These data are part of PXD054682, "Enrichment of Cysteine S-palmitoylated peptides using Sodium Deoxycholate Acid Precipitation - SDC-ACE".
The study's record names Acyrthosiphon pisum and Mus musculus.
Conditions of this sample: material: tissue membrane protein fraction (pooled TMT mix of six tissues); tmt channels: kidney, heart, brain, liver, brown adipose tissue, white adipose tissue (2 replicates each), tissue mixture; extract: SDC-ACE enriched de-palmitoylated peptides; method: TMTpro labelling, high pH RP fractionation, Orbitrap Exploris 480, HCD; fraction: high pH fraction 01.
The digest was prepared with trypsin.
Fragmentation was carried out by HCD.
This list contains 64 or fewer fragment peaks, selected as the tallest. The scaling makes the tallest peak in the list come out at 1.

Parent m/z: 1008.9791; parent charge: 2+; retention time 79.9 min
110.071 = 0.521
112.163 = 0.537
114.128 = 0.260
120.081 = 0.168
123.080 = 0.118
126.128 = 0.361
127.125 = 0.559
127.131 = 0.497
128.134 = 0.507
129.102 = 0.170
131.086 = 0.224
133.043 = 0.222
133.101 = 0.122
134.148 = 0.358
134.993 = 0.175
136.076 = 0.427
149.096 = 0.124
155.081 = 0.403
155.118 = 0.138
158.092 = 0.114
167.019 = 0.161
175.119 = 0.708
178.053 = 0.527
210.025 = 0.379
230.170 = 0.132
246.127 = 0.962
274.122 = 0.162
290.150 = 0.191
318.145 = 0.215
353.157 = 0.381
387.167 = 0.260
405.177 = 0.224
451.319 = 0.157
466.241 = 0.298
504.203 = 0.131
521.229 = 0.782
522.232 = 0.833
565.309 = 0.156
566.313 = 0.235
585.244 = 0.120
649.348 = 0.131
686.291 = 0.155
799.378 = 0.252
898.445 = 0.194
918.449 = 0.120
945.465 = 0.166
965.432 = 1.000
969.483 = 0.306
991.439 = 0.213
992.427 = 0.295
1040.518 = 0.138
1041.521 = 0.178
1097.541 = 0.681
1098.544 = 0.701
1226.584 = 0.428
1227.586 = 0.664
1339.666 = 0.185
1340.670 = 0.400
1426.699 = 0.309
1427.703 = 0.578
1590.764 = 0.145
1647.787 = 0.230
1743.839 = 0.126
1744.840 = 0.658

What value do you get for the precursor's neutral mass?
In daltons, 2015.944, from (m/z − 1.00728) × 2.

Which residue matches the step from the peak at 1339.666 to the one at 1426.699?
Peak-to-peak difference 87.033; matches serine (S), residue mass 87.032.

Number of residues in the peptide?
18 residues long.

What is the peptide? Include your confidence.
1. C[+57.0215]LPGYSLEGAAVLTC[+57.0215]YSR (0.99)

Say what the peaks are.
175.119 y1 | 585.244 y4 | 686.291 y5 | 799.378 y6 | 898.445 y7 | 969.483 y8 | 1040.518 y9 | 1097.541 y10 | 1226.584 y11 | 1339.666 y12 | 1426.699 y13 | 1743.839 y16 | 274.122 b2 | 158.092 y1-NH3 | 133.043 a1 | 246.127 a2 | 318.145 int. PGY | 405.177 int. PGYS | 136.076 Imm-Y | 1041.521 y9 M+1 | 1098.544 y10 M+1

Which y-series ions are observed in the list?
y1, y4, y5, y6, y7, y8, y9, y10, y11, y12, y13 and y16.

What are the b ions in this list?
b2.

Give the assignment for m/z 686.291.
You are looking at y5 at m/z 686.291, which corresponds to the last 5 residues (TCYSR), charge 1+.

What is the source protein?
Seizure 6-like protein 2 (Sez6l2, Q4V9Z5, Mus musculus), residues 733 to 750.